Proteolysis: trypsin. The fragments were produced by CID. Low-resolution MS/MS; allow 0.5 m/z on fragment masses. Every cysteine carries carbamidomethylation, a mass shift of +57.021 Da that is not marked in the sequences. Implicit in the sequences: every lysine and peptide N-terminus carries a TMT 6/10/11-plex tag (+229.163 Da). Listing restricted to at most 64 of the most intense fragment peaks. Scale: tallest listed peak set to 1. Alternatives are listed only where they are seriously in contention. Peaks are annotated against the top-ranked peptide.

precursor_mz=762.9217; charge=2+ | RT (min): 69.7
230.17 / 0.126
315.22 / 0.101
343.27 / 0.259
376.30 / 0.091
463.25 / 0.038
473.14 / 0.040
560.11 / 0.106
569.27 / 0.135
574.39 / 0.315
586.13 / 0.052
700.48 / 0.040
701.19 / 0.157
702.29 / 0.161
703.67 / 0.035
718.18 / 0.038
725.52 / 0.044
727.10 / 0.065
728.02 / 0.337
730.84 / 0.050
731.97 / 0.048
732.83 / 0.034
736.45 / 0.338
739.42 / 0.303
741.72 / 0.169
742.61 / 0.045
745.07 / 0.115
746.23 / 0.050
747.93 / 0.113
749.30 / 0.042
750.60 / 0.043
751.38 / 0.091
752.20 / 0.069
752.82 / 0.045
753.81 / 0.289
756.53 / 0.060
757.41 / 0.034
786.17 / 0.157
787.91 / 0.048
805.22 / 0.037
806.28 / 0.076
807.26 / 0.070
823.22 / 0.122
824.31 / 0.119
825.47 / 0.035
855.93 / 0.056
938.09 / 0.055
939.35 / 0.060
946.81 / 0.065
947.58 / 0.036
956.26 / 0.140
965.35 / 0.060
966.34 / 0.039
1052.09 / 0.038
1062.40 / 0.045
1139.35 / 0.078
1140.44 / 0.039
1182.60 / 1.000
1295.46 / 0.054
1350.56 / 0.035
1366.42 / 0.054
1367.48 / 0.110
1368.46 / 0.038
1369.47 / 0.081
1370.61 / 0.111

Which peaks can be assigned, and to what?
y10 1182.60; b5 739.42; precursor-H2O^2 753.81; b1 343.27; y6 786.17; y8 956.26; b3 569.27; y4 560.11; a1 315.22; y8-NH3 939.35; b7 965.35; b7+i 966.34; b10 1350.56

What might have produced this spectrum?
* LPEGIPEQWAR	probable

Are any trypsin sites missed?
The peptide contains none.

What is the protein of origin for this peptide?
Serine/threonine-protein kinase PAK 3 (Pak3, Q61036), residues 105 to 115.

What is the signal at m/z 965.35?
The peak at m/z 965.35 is the ion b7, which here means the first 7 residues (LPEGIPE), charge 1+.

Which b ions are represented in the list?
b1, b3, b5, b7 and b10.